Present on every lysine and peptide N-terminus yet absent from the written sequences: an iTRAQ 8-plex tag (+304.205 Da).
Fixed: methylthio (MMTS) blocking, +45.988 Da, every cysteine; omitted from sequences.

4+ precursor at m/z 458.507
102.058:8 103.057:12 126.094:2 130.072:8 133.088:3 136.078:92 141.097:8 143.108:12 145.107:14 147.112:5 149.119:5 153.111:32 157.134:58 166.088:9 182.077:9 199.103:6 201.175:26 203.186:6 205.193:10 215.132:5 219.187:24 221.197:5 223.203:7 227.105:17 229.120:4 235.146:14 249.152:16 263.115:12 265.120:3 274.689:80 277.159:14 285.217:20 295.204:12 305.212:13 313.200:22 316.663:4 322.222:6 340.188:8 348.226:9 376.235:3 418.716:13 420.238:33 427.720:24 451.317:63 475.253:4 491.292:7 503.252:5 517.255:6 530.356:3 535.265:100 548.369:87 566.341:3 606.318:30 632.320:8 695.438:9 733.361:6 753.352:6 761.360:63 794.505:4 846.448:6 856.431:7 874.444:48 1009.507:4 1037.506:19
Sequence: DDPELYVFPK, probability 99%
Modified residues: only the fixed ones; Molecular formula: C72[13C]14H131N17[15N]2O24; Bonds covered: 9 of 9; Stretches of unproven order: none
Annotation:
274.69: y2++
305.21: cleaved tag
340.19: internal-PEL
348.23: y3++
420.24: b1
451.32: y1
503.25: internal-PELY
517.26: b2-H2O
530.36: y2-H2O
535.27: b2
548.37: y2
632.32: b3
695.44: y3
733.36: a4
761.36: b4
794.51: y4
846.45: a5
856.43: b5-H2O
874.44: b5
1009.51: a6
1037.51: b6

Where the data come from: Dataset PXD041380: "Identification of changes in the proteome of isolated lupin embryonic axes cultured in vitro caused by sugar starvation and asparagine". The study covers Lupinus albus and Lupinus mutabilis. Digestion of the proteins employed trypsin. Note that the instrument was Q Exactive.